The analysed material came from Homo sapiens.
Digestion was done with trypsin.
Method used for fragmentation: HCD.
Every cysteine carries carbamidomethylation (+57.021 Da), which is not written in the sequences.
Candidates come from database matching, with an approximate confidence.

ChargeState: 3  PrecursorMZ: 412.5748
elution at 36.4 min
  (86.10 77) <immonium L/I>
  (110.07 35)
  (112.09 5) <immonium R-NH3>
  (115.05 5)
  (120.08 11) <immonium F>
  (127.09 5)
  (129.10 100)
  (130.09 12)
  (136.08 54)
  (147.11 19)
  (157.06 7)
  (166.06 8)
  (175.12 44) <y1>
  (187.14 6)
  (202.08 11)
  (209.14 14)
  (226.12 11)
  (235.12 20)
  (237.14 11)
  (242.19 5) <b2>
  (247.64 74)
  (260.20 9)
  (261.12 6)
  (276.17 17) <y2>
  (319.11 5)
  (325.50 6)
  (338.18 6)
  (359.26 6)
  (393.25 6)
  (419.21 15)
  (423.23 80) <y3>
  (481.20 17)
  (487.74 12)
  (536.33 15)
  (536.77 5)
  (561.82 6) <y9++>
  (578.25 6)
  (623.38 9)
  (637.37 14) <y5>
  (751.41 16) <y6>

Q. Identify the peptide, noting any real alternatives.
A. {"LKDKNTLFTR": "secure"}

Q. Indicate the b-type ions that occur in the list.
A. b2.

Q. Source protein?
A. Structural maintenance of chromosomes flexible hinge domain-containing protein 1 (SMCHD1, A6NHR9), residues 535 to 544.

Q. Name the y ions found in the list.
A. y1, y2, y3, y5, y6 and y9.